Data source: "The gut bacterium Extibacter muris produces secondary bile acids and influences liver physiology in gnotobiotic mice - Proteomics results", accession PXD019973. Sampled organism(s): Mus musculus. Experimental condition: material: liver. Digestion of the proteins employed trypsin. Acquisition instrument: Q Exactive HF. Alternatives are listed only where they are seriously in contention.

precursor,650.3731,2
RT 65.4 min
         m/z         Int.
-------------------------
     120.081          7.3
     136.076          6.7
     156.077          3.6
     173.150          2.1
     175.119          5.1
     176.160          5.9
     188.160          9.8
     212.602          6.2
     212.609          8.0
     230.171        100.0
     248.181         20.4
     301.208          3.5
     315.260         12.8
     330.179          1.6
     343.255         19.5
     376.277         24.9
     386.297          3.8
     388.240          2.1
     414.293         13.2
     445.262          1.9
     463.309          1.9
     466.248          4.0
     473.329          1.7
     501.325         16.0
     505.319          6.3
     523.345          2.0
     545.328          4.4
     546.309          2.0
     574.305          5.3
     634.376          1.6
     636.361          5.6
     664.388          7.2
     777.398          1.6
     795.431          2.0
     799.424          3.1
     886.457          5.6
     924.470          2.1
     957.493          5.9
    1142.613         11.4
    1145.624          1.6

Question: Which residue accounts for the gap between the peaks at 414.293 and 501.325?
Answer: Difference 87.032, in line with serine (S) (residue mass 87.032).

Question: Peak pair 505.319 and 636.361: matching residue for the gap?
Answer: Spacing 131.042 -> methionine (M), residue mass 131.040.

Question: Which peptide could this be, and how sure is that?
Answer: (+229.16)-LASYMEK(+229.16), probability 99%

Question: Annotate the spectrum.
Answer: 230.17 [cleaved tag] | 376.28 [y(1)] | 343.26 [b(1)] | 501.33 [b(3)] | 414.29 [b(2)] | 315.26 [a(1)] | 664.39 [b(4)] | 136.08 [Y immonium] | 505.32 [y(2)] | 957.49 [y(6)] | 886.46 [y(5)] | 636.36 [y(3)] | 386.30 [a(2)] | 799.42 [y(4)] | 924.47 [b(6)] | 795.43 [b(5)] | 473.33 [a(3)]

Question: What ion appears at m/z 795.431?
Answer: Assignment for m/z 795.431: b(5), i.e. the first 5 residues (LASYM), charge 1+.

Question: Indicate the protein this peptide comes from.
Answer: Keratin, type I cytoskeletal 9 (Krt9, Q6RHW0), residues 142 to 148 (other genes whose proteins hold it: 4).

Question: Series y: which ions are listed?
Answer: y1, y2, y3, y4, y5 and y6.

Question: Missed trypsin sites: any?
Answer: Zero missed sites.